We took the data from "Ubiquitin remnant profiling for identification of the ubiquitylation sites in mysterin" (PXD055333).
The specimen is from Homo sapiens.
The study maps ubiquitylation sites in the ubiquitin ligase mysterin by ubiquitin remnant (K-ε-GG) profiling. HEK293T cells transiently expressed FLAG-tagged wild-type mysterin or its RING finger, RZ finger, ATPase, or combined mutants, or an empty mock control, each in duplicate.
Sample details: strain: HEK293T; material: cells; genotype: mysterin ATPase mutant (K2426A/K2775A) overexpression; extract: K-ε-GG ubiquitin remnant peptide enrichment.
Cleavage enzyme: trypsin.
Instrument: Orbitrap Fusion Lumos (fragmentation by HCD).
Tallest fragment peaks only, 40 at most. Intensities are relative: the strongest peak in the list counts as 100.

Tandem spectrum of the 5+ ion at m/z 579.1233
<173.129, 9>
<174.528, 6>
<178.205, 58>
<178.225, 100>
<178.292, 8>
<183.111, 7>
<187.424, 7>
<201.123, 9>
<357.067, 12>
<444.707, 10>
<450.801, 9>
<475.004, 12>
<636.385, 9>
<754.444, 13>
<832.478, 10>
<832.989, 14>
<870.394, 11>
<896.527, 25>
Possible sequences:
#1 SK[+114.0429]DDQVTVIGAGVTLHEALAAAELLKK, probability 60%
Precursor neutral mass: 2890.580 Da
Peak annotations: 754.444: y14++; 832.478: y16++; 896.527: y18++; 444.707: b7++; 870.394: b7-H2O